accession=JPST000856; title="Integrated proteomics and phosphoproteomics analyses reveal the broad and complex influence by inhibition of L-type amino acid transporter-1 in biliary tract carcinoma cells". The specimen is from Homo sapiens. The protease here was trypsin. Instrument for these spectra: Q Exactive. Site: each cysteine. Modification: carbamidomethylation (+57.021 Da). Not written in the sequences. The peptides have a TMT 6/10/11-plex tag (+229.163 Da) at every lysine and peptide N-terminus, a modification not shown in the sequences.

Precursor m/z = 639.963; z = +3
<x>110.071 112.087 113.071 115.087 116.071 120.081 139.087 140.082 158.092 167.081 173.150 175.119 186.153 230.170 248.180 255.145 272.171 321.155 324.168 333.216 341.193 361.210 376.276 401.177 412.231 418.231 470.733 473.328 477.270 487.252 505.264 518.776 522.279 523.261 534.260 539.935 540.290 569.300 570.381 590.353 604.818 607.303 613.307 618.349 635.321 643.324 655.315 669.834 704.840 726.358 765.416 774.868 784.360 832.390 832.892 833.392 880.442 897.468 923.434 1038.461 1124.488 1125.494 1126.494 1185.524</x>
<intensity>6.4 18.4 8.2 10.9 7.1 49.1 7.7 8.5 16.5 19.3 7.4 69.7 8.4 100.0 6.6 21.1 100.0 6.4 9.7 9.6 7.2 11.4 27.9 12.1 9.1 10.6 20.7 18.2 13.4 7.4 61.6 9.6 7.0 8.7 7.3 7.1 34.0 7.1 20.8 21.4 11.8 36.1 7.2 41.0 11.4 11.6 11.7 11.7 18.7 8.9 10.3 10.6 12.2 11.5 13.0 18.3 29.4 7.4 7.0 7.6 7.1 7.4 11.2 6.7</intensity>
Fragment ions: 175.119 y1+ +R, 272.171 y2+ +P, 361.210 b1+ +M, 418.231 b2+ +G, 505.264 b3+ +S, 618.349 b4+ +I, 765.416 b5+ +F, 880.442 b6+ +D, 518.776 b7++ +R, 704.840 b10++ +EDQ, 158.092 y1-NH3+, 255.145 y2-NH3+, 341.193 y3-H3PO4+, 412.231 y4-H3PO4+, 540.290 y5-H3PO4+, 655.315 y6-H3PO4+, 784.360 y7-H3PO4+, 470.733 y8-H3PO4++, 487.252 b3-H2O+, 774.868 b12-H3PO4++, 333.216 a1+, 477.270 a3+, 590.353 a4+, 607.303 parent-H3PO4+++, 401.177 int DRE, 112.087 immonium R-NH3, 120.081 immonium F, 230.170 intact tag
Rank 1: MGSIFDREDQAS[Phospho]PR, probability 99%
Calculated mass: 1916.8655 Da | Explained intensity: 68% | Bond coverage: 10 of 13 | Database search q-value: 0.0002 | Protein match: Smoothelin (SMTN, P53814) | Protein positions: 718-731 | Protein's organism: Homo sapiens | Order not shown by the fragments: E8-Q10, A11-S12